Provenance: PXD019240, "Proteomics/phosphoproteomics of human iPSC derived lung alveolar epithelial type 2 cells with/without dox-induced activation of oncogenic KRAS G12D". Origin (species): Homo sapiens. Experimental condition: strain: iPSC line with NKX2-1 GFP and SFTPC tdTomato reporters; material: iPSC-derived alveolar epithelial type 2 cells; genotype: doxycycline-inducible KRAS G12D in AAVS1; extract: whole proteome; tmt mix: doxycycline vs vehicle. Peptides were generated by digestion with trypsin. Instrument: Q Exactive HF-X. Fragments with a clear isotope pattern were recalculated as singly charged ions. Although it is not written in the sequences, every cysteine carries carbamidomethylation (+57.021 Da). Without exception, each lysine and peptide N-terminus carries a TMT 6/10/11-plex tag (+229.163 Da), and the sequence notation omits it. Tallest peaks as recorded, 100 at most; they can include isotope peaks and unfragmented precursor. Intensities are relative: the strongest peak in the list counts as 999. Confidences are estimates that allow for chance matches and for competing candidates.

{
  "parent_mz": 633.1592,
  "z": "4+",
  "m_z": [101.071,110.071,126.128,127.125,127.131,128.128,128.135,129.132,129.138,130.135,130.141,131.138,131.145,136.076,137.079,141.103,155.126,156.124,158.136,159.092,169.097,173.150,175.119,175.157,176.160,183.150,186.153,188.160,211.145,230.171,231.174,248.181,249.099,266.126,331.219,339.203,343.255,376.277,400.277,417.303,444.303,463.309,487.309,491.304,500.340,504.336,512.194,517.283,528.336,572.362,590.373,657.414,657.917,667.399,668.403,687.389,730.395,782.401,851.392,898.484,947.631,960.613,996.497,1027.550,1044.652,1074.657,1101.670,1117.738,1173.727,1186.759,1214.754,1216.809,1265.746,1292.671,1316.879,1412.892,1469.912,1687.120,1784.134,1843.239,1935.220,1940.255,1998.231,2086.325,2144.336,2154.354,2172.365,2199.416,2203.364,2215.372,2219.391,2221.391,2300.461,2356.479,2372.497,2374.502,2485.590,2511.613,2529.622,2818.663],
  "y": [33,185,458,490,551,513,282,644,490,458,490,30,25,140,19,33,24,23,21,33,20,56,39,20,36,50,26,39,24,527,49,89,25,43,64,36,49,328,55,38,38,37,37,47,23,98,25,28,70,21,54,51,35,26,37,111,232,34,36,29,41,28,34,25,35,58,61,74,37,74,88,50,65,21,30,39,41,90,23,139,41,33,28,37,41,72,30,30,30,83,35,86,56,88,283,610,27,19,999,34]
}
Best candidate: TIQDKGIVVGIKVDK
Estimated confidence: 99%
Modifications: only the fixed ones
Calculated mass: 2528.6077 Da
Precursor mass error: +0.0 ppm
Cleavages seen: 14 of 14
Organism: Homo sapiens
Identified fragments:
  101.071 imm(Q)
  126.128 reporter
  127.125 reporter
  127.131 reporter
  128.128 reporter
  128.135 reporter
  129.132 reporter
  129.138 reporter
  130.135 reporter
  130.141 reporter
  131.138 reporter
  131.145 reporter
  230.171 cleaved tag
  231.174 cleaved tag isotope
  331.219 b1
  376.277 y1
  444.303 b2
  491.304 y2
  572.362 b3
  590.373 y3
  657.414 b8 2+
  657.917 b8 2+ isotope
  687.389 b4
  947.631 y4
  1044.652 b5
  1101.670 b6
  1117.738 y6
  1186.759 a7
  1214.754 b7
  1216.809 y7
  1412.892 b9
  1469.912 b10
  1843.239 y11
  1940.255 b12
  2086.325 y13
  2154.354 b14
  2199.416 y14
  2529.622 precursor